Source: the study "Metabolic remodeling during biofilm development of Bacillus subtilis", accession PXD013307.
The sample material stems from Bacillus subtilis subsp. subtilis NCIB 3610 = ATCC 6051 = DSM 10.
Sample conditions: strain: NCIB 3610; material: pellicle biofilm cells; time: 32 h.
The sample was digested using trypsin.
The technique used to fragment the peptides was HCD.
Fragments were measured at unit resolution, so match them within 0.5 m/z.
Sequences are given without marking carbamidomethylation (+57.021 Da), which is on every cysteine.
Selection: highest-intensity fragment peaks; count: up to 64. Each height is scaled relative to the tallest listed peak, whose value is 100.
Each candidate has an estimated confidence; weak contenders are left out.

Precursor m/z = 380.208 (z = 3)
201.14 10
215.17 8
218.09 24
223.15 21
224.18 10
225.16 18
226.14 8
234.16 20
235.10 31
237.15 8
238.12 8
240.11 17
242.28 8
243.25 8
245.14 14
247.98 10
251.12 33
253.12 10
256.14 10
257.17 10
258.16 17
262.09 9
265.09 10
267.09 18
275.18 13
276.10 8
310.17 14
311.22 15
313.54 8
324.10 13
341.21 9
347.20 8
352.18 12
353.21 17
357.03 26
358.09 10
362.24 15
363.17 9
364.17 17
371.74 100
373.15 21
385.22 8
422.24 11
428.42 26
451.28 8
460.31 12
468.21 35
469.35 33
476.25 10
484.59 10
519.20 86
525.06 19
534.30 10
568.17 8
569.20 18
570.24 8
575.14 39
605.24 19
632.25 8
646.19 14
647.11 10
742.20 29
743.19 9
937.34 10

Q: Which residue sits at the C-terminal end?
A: The residue is lysine (K).

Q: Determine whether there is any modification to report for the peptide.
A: Modifications to report: none.

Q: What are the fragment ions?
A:
y6++	371.74
y6	742.20
y7++	428.42
y2	218.09
y5	605.24
y4	476.25
b5 or y9++	534.30
a3	256.14
y6 iso1	743.19
y3	347.20

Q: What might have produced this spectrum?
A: AVLLHEEEAK 99%

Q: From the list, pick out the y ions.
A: y2, y3, y4, y5, y6 and y7.

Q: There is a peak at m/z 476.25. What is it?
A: The signal at m/z 476.25 corresponds to y4, namely the last 4 residues (EEAK), charge 1+.

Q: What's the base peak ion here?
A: mz=371.74; ion=y6++; description=the last 6 residues (HEEEAK), charge 2+

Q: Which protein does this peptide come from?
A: Plipastatin synthase subunit D (ppsD, P94459), residues 2742 to 2751.